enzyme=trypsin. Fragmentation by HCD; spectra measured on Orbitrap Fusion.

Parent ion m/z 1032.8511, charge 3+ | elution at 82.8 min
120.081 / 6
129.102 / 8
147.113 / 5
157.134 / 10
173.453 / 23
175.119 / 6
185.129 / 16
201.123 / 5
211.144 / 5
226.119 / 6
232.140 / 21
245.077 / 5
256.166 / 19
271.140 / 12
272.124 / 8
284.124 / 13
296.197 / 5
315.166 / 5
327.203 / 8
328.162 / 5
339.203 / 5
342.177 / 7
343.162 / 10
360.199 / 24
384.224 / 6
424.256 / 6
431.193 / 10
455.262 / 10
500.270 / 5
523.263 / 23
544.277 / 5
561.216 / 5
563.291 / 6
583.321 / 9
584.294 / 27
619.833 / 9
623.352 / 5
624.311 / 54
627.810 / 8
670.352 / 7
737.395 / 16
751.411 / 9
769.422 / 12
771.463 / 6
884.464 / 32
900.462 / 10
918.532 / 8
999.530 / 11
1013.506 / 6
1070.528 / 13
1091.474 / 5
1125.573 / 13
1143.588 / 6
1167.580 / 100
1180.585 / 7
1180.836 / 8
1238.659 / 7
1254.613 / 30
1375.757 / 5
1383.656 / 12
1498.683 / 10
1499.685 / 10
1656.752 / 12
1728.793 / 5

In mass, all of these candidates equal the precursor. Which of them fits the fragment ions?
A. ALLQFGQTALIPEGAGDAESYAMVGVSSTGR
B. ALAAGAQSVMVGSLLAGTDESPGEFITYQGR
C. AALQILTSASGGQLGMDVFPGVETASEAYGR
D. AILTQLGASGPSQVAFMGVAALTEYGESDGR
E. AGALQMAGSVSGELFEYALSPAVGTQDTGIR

ALAAGAQSVMVGSLLAGTDESPGEFITYQGR (B).

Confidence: 99%
Peak assignments:
120.081,immonium F
157.134,a2
175.119,y1
185.129,b2
201.123,internal SL
232.140,y2
245.077,internal DE
256.166,b3
271.140,internal AAGA
284.124,internal PGE
315.166,internal QSV
327.203,b4
328.162,internal AGAQ
360.199,y3
384.224,b5
431.193,internal PGEF
455.262,b6
523.263,y4
544.277,internal PGEFI
583.321,b7
584.294,y10^2
624.311,y5
627.810,y11^2
670.352,b8
737.395,y6
751.411,b9-H2O
769.422,b9
884.464,y7
900.462,b10
999.530,b11
1013.506,y8
1070.528,y9
1125.573,b13-H2O
1143.588,b13
1167.580,y10
1238.659,b14-H2O
1254.613,y11
1383.656,y12
1498.683,y13
1499.685,y13 13C
1656.752,y15